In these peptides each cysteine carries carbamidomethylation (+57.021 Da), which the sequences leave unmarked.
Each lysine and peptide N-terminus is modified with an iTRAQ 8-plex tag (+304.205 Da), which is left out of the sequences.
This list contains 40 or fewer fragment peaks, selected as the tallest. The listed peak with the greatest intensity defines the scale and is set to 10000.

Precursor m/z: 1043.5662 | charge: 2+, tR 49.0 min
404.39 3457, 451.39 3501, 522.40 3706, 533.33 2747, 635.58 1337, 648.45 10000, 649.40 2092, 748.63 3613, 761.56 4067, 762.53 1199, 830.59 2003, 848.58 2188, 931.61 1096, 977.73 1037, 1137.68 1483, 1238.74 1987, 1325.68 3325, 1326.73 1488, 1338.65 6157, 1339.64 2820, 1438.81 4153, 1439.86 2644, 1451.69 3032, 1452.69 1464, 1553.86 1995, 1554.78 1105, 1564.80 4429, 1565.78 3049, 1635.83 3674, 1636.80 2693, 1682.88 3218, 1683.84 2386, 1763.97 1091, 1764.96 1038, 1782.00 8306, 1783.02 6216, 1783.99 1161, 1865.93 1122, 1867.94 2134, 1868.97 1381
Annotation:
451.39 y1 +K
522.40 y2 +A
635.58 y3 +I
748.63 y4 +L
977.73 y6 +ND
1137.68 y7 +C
1238.74 y8 +T
1325.68 y9 +S
1438.81 y10 +L
1553.86 y11 +D
1682.88 y12 +E
404.39 b1 +V
533.33 b2 +E
648.45 b3 +D
761.56 b4 +L
848.58 b5 +S
1338.65 b9
1451.69 b10 +L
1564.80 b11 +I
1635.83 b12 +A
830.59 b5-18
931.61 b6-18
649.40 b3 13C
762.53 b4 13C
1326.73 y9 13C
1339.64 b9 13C
1439.86 y10 13C
1452.69 b10 13C
1554.78 y11 13C
1565.78 b11 13C
1636.80 b12 13C
1683.84 y12 13C
ID: VEDLSTCNDLIAK - 99%
Molecular formula: C75[13C]14H152N22[15N]2O30S
Share of listed intensity explained: 81%
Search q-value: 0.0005
Protein: Oxysterol-binding protein (Osbp, D4A9D8)
Residues: 216-228
Neutral mass: 2085.118 Da
Residues whose order the peaks leave open: N8-D9

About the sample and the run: Organism(s): Rattus rattus. The sample: material: INS-1E insulinoma cells; strain: INS-1E. The protease here was trypsin. The peptide ions were fragmented by CID; the mass spectrometer was LTQ Orbitrap Velos. Fragment masses are of low resolution, good to about 0.5 m/z.